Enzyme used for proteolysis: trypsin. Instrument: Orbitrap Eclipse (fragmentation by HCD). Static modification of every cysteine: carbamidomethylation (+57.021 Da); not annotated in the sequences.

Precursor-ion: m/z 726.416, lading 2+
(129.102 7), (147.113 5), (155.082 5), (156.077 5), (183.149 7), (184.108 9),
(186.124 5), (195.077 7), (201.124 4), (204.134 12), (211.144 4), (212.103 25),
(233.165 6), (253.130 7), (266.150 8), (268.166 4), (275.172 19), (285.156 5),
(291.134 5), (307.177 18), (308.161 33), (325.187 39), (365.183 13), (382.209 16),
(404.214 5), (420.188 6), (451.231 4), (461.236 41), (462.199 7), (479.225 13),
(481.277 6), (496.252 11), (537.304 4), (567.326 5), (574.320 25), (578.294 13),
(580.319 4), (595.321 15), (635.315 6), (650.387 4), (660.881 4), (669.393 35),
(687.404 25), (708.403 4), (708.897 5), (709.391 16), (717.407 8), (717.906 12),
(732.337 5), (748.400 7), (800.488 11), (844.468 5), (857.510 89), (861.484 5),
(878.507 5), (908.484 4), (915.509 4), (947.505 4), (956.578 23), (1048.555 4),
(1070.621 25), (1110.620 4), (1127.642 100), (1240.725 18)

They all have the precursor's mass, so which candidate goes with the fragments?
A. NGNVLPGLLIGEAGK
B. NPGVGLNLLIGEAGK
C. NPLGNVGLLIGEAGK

C.

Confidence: 99%
Peak identities: 147.11: y1, 204.13: y2, 275.17: y3, 404.21: y4, 461.24: y5, 574.32: y6, 687.40: y7, 800.49: y8, 857.51: y9, 956.58: y10, 1070.62: y11, 1127.64: y12, 1240.73: y13, 669.39: y14²⁺, 212.10: b2, 325.19: b3, 382.21: b4, 496.25: b5, 595.32: b6, 878.51: b9, 129.10: y1-H2O, 186.12: y2-H2O, 1110.62: y12-NH3, 660.88: y14-NH3²⁺, 195.08: b2-NH3, 307.18: b3-H2O, 308.16: b3-NH3, 365.18: b4-NH3, 479.23: b5-NH3, 578.29: b6-NH3, 635.32: b7-NH3, 748.40: b8-NH3, 861.48: b9-NH3, 184.11: a2, 567.33: a6, 717.41: precursor-H2O²⁺, 717.91: precursor-NH3²⁺, 183.15: int(PL-CO), 211.14: int(PL), 268.17: int(PLG), 285.16: int(LGN), 481.28: int(PLGNV)